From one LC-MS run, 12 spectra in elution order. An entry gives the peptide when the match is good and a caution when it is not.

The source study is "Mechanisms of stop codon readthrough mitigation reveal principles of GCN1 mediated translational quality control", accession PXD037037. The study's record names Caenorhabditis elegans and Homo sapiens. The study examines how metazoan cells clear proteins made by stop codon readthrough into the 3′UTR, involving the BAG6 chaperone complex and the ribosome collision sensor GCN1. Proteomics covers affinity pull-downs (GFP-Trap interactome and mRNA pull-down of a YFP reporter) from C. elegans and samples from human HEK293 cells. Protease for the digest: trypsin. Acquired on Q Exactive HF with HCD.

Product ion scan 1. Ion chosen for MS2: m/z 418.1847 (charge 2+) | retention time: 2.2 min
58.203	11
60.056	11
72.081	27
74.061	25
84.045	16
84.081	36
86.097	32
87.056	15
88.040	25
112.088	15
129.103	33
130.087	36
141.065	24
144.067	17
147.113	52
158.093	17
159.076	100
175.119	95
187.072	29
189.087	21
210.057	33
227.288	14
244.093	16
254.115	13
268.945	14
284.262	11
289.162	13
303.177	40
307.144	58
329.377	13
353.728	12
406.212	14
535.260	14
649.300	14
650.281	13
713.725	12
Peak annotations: 147.113 = y(1); 307.144 = y(2); 406.212 = y(3); 535.260 = y(4); 649.300 = y(5); 187.072 = b(2); 129.103 = y(1)-H2O; 130.087 = y(1)-NH3; 88.040 = a(1); 159.076 = a(2); 72.081 = immonium V; 84.045 = immonium E-H2O; 84.081 = immonium K-NH3; 87.056 = immonium N
Proposed peptide: DANEVC(+57.02)K
Chance of being right: 95%
Chemical formula: C32H54N10O14S | Explained intensity: 50%

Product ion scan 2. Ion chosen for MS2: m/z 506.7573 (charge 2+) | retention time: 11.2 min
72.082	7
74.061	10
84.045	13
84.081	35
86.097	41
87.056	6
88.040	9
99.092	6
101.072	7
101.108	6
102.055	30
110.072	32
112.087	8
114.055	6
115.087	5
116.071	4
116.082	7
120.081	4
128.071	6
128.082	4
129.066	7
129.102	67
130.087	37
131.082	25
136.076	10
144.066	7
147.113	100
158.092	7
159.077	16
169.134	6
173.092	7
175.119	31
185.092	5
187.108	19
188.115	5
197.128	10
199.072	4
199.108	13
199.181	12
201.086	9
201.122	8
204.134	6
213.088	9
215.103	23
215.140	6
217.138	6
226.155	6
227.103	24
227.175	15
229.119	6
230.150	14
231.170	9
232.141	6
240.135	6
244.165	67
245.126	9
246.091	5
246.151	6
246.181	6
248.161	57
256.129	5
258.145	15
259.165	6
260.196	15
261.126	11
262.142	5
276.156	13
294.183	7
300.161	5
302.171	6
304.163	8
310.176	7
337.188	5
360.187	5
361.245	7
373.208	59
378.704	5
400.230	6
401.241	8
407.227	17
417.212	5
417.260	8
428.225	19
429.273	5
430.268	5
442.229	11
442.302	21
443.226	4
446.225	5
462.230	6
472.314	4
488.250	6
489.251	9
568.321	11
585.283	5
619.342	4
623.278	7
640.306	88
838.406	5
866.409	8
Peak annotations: 147.113 = y(1); 276.156 = y(2); 373.208 = y(3); 585.283 = y(5); 428.225 = b(4); 640.306 = b(6); 866.409 = b(8); 129.102 = y(1)-H2O; 130.087 = y(1)-NH3; 258.145 = y(2)-H2O; 623.278 = b(6)-NH3; 400.230 = a(4); 838.406 = a(8); 84.045 = immonium E-H2O; 84.081 = immonium K-NH3; 88.040 = immonium D; 101.108 = immonium K; 102.055 = immonium E; 112.087 = immonium R-NH3
Proposed peptide: RAAEPDPEK
Chance of being right: 65%

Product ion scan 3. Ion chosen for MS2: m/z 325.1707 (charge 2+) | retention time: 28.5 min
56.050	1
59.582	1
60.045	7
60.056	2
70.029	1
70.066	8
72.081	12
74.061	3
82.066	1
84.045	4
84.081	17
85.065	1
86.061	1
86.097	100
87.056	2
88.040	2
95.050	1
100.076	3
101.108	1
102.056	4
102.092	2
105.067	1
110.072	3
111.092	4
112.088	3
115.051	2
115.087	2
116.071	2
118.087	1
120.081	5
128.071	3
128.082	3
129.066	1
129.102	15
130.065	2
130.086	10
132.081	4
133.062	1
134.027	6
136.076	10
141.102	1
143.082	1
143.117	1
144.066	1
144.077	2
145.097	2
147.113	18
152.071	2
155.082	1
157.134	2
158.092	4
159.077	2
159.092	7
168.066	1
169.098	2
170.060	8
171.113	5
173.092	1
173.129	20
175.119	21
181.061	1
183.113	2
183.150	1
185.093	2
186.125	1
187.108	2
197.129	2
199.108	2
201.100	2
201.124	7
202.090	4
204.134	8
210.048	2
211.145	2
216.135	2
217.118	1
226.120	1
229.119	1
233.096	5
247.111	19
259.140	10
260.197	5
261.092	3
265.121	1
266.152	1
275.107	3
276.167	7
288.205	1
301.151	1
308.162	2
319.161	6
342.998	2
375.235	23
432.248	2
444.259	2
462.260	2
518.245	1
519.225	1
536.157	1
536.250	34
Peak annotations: no assignments
Proposed peptide: none found

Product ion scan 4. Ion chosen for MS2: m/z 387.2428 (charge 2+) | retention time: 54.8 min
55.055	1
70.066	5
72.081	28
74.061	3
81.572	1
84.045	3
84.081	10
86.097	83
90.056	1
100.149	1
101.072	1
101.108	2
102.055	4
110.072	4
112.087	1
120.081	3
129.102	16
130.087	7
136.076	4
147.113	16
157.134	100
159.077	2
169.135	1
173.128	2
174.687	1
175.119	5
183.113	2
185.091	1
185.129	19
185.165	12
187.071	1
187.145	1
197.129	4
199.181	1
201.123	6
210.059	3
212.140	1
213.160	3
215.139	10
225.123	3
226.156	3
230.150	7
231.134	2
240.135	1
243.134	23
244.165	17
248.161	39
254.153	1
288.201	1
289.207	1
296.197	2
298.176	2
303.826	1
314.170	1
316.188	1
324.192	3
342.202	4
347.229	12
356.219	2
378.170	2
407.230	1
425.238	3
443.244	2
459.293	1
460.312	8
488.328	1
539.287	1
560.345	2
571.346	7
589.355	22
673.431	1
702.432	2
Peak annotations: 147.113 = y(1); 248.161 = y(2); 347.229 = y(3); 460.312 = y(4); 589.355 = y(5); 185.129 = b(2); 314.170 = b(3); 129.102 = y(1)-H2O; 130.087 = y(1)-NH3; 230.150 = y(2)-H2O; 231.134 = y(2)-NH3; 571.346 = y(5)-H2O; 157.134 = a(2); 173.128 = internal VT-CO; 183.113 = internal VT-H2O; 185.165 = internal LV-CO; 201.123 = internal VT; 213.160 = internal LV; 215.139 = internal IE-CO; 225.123 = internal IE-H2O; 243.134 = internal IE; 324.192 = internal ELV-H2O; 342.202 = internal ELV; 356.219 = internal IEL; 72.081 = immonium V; 74.061 = immonium T; 84.045 = immonium E-H2O; 84.081 = immonium K-NH3; 86.097 = immonium L/I; 101.108 = immonium K; 102.055 = immonium E
Proposed peptide: AIELVTK
Chance of being right: 95%
Chemical formula: C35H64N8O11 | Explained intensity: 83%

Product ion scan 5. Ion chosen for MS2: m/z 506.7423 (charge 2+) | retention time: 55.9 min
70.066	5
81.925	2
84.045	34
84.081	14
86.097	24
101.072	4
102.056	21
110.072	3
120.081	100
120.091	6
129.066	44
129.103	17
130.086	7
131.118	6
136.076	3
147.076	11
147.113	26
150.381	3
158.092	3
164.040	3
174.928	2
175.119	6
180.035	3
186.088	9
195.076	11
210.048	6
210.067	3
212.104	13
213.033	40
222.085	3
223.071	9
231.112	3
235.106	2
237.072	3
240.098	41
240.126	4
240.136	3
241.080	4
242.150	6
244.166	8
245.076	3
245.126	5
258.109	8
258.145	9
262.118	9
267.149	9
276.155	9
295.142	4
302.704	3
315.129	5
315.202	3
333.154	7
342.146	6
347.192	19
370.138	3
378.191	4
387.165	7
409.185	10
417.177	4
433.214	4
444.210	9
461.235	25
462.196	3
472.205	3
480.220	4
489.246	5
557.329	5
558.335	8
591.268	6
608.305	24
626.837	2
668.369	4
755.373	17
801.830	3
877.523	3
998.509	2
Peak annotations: 147.113 = y(1); 276.155 = y(2); 347.192 = y(3); 461.235 = y(4); 608.305 = y(5); 755.373 = y(6); 378.191 = y(6)^2; 258.109 = b(2); 129.103 = y(1)-H2O; 130.086 = y(1)-NH3; 258.145 = y(2)-H2O; 444.210 = y(4)-NH3; 433.214 = y(7)-H2O^2; 240.098 = b(2)-H2O; 241.080 = b(2)-NH3; 387.165 = b(3)-H2O; 102.056 = a(1); 158.092 = internal NA-CO; 186.088 = internal NA; 262.118 = internal FN; 267.149 = internal FF-CO; 295.142 = internal FF; 315.129 = internal NAE; 333.154 = internal FNA; 409.185 = internal FFN; 462.196 = internal FNAE; 84.045 = immonium E-H2O; 84.081 = immonium K-NH3; 101.072 = immonium Q; 120.081 = immonium F
Proposed peptide: EQFFNAEK
Chance of being right: 95%
Chemical formula: C46H65N11O15 | Explained intensity: 60%

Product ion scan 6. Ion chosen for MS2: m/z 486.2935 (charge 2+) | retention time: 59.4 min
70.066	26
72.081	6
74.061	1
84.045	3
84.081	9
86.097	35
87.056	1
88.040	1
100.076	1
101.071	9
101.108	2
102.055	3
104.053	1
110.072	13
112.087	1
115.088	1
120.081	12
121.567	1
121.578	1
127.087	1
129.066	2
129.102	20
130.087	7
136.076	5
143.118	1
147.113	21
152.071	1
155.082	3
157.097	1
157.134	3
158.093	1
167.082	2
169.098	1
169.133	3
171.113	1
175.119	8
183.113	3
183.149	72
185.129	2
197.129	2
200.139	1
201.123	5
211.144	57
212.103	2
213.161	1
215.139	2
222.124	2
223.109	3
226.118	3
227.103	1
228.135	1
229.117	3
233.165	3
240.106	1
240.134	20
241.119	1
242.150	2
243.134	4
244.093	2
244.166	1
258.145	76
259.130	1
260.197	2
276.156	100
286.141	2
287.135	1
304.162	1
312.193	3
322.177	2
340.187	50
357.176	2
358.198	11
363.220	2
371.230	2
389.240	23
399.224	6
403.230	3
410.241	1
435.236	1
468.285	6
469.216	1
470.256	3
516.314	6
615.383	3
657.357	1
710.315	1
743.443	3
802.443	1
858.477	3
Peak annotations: no assignments
Proposed peptide: unassigned

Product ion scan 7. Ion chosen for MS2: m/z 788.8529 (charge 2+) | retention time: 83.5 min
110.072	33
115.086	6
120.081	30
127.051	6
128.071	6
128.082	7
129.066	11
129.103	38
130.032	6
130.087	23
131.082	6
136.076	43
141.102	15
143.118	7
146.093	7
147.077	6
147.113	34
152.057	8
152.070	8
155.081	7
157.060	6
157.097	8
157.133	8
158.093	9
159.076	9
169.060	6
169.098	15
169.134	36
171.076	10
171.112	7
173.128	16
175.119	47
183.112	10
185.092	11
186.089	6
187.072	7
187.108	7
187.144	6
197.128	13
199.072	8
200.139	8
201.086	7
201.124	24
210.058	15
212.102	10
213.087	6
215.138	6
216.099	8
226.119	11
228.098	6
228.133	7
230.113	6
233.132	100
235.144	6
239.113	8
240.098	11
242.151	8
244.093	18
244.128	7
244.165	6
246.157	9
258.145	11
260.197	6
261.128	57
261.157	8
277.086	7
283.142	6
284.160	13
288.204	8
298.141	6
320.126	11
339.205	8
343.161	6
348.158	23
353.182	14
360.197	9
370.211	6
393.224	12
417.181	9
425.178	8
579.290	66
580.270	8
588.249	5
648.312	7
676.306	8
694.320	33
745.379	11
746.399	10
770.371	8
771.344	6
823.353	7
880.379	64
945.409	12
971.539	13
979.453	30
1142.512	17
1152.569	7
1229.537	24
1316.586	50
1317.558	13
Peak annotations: no assignments
Proposed peptide: no confident match

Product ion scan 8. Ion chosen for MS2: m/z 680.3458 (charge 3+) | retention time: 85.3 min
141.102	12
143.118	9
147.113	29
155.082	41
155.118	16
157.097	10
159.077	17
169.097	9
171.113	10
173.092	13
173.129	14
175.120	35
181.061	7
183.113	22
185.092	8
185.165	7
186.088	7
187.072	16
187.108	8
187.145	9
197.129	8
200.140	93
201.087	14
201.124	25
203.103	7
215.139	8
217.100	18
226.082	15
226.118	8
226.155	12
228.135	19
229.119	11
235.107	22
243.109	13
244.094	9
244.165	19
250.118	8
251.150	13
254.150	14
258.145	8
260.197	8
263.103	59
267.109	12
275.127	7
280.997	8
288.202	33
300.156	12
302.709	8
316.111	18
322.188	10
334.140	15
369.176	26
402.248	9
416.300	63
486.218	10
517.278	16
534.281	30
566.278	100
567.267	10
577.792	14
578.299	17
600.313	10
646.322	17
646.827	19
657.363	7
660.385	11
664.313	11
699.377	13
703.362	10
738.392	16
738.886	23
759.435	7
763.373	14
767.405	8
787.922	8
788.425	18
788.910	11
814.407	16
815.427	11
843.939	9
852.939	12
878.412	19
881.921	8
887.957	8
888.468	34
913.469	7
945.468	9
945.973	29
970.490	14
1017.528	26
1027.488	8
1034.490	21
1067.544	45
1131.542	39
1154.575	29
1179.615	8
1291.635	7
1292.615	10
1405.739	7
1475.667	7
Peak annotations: no assignments
Proposed peptide: no confident match

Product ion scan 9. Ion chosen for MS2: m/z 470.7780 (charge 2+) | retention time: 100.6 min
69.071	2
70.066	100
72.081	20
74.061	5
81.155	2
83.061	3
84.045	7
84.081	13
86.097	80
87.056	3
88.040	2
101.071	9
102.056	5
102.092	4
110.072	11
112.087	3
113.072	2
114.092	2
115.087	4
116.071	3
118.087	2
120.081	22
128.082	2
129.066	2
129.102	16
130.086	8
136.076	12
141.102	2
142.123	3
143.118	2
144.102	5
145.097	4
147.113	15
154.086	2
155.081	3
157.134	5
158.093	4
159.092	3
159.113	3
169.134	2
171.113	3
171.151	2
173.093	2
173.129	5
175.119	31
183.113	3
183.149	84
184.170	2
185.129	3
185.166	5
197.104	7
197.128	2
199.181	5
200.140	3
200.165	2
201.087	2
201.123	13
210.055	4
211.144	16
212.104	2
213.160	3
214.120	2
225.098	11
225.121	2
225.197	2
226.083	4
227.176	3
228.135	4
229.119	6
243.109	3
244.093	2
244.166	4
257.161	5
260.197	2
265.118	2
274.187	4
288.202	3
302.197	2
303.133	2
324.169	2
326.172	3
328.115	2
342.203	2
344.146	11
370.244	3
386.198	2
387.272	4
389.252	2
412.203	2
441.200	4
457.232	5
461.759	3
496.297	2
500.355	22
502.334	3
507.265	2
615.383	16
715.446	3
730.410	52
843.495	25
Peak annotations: no assignments
Proposed peptide: none found

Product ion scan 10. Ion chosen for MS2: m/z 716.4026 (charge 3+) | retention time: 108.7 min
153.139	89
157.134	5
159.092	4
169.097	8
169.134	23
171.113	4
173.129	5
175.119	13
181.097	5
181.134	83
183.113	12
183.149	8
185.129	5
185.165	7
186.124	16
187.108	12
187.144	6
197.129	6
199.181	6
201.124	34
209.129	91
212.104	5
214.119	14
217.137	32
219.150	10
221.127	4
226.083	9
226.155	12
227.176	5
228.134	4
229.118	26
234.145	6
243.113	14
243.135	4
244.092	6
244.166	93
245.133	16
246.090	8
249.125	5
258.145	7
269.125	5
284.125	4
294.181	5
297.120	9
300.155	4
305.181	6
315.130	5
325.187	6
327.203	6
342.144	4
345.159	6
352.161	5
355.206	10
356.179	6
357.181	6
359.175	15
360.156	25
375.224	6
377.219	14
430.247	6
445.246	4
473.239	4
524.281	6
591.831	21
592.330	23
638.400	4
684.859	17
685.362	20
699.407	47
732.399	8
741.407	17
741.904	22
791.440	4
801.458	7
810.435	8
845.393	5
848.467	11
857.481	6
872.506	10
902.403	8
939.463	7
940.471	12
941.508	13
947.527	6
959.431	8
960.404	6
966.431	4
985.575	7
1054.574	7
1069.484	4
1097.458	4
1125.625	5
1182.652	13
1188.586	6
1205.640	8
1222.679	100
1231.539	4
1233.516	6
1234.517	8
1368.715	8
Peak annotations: no assignments
Proposed peptide: none found

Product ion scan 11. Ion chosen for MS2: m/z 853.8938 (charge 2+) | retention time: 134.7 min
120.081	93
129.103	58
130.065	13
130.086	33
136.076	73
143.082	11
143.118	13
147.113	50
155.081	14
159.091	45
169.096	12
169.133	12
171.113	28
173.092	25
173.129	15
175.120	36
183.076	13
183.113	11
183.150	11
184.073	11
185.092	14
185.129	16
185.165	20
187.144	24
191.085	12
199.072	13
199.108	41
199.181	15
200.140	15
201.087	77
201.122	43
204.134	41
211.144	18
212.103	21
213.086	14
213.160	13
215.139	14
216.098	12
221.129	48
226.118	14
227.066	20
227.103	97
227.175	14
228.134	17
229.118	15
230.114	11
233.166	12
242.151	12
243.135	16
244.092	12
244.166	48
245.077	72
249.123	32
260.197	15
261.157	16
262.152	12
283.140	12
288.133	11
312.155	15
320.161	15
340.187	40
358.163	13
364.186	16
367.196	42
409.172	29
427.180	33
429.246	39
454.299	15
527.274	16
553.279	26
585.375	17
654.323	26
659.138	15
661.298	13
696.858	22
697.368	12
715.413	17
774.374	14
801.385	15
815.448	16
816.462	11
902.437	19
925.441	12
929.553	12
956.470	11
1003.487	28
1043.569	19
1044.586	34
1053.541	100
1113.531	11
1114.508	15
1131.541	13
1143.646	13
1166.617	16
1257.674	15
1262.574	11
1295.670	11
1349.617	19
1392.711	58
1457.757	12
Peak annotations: no assignments
Proposed peptide: not identified

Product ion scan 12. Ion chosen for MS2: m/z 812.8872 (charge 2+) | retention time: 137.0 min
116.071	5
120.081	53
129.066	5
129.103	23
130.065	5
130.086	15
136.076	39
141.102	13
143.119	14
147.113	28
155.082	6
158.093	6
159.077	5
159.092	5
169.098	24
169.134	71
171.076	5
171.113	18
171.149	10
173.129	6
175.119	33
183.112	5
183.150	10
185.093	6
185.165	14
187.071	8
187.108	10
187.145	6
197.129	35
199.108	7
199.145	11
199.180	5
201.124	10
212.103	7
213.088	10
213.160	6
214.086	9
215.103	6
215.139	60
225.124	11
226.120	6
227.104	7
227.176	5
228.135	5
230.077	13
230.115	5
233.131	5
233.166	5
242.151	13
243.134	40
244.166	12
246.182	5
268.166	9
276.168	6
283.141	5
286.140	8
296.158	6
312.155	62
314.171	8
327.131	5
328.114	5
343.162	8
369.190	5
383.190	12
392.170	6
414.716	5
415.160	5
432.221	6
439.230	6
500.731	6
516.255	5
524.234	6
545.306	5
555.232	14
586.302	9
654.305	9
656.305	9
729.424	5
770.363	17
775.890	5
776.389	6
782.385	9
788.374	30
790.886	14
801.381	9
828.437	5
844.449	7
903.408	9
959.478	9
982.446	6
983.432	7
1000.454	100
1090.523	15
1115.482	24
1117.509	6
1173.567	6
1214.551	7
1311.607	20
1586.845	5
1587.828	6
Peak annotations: no assignments
Proposed peptide: unidentified